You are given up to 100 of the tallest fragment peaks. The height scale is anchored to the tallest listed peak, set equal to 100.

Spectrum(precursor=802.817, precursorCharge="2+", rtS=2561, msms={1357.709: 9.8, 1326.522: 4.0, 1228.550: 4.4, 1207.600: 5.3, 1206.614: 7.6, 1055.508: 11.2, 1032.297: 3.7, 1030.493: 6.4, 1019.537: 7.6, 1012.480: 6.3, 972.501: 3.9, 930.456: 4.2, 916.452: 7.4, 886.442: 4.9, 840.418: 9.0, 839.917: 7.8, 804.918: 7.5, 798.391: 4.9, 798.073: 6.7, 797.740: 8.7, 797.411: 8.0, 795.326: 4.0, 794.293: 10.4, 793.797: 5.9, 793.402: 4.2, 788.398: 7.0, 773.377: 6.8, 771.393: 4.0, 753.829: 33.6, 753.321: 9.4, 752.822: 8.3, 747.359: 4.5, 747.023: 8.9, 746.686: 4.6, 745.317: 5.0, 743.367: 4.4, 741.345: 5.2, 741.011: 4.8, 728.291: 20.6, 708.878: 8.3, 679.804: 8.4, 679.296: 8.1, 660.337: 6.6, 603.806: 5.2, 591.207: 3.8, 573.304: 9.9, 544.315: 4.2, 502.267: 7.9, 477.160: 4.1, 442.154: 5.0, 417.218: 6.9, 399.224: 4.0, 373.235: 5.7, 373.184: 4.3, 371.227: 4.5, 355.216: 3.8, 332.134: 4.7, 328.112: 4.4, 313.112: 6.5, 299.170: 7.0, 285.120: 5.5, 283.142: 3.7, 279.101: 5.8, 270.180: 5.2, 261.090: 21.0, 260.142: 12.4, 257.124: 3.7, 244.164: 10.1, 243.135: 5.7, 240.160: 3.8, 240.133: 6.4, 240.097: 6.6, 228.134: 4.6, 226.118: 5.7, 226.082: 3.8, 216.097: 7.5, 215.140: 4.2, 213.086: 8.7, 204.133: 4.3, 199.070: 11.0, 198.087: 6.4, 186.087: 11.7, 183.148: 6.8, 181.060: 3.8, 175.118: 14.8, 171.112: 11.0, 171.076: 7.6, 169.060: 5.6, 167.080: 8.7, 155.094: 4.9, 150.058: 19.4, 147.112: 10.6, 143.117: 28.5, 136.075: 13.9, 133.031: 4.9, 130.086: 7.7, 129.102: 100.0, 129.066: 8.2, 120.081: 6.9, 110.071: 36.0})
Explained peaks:
  150.058 y1
  279.101 y2
  260.142 b2
  502.267 b4
  573.304 b5
  660.337 b6
  788.398 b7
  916.452 b8
  1030.493 b9
  1326.522 b11
  728.291 b12 2+
  261.090 y2-H2O
  477.160 y4-H3PO4
  591.207 y5-H3PO4
  355.216 b3-H2O
  1012.480 b9-H2O
  1228.550 b11-H3PO4
  753.829 parent-H3PO4 2+
  371.227 internal KLE
Hits:
* MKLEASQQNS[+79.9663]EEM [0.98]
Mods: phosphorylation on S10
Calculated mass: 1603.6259 Da
Bond coverage: 9 of 12
From protein: B-cell CLL/lymphoma 7 protein family member A (BCL7A, Q4VC05)
Protein's organism: Homo sapiens
Measured neutral mass: 1603.619 Da
Stretches of unproven order: M1-K2, L3-E4, S10-E11

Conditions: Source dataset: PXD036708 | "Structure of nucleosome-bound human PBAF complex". Source species: Homo sapiens. Recorded for this sample: strain: Expi293F; material: purified recombinant PBAF complex bound to acetylated nucleosome; treatment: DSS cross-linking with ADP-BeF3. For digestion, trypsin was used. Instrument used: Q Exactive. Fragmentation used: HCD.